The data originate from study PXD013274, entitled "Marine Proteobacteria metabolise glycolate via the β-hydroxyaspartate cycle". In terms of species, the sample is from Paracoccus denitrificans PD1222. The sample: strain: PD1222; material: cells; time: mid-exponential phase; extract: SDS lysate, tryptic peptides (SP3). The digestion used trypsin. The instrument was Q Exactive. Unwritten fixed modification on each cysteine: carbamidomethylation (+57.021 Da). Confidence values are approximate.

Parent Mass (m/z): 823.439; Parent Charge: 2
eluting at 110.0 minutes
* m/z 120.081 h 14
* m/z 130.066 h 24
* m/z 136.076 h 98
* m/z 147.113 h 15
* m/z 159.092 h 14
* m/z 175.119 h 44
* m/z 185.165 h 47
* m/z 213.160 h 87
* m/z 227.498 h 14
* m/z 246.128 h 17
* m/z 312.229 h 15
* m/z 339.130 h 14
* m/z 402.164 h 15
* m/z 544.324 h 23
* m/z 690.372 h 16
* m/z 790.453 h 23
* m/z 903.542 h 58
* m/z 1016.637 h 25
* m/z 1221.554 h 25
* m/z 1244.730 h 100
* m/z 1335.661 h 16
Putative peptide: QDGTPMILFVGQIAR (fairly confident)
Molecular formula: C73H120N20O21S; Monoisotopic mass: 1644.8658 Da; Intensity explained: 43%; Bonds covered: 6 of 14; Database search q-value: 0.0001; Species: Paracoccus denitrificans; Neutral mass: 1644.863 Da
Fragment ions: 120.081 F immonium; 175.119 y1; 402.164 b4; 544.324 y5; 790.453 y7; 903.542 y8; 1016.637 y9; 1244.730 y11